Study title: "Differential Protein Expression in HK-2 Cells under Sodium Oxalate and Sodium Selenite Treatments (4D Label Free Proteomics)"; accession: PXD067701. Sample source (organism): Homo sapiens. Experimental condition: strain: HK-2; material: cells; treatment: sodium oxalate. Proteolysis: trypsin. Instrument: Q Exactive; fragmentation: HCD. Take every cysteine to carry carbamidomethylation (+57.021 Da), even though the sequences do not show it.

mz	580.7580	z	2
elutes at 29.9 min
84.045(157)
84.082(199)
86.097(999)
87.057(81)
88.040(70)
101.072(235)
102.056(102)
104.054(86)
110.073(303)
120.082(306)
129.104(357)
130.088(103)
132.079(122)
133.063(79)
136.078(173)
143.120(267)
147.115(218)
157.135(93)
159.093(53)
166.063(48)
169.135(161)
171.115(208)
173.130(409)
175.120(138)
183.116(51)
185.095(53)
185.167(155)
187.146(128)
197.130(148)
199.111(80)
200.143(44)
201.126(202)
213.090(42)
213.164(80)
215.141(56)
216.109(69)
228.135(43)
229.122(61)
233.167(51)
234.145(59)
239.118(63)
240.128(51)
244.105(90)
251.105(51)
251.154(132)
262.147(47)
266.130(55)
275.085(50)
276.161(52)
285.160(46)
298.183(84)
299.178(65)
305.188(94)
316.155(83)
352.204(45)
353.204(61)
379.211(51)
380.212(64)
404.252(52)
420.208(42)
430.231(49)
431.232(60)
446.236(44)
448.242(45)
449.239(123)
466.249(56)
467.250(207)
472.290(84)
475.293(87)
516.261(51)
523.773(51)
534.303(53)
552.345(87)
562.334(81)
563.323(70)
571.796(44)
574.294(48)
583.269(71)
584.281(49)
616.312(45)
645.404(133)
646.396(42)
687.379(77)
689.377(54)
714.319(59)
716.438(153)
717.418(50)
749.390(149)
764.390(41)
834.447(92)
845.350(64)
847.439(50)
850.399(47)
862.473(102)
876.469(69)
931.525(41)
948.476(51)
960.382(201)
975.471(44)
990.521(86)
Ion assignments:
| m/z | ion |
|---|---|
| 175.12 | y(1) |
| 420.21 | y(4) |
| 583.27 | y(5) |
| 714.32 | y(6) |
| 845.35 | y(7) |
| 960.38 | y(8) |
| 201.13 | b(2) |
| 316.16 | b(3) |
| 183.12 | b(2)-H2O |
| 173.13 | a(2) |
| 88.04 | imm(D) |
| 104.05 | imm(M) |
| 136.08 | imm(Y) |
Matches:
  TVDMMYGGMR - 90%
PTMs: none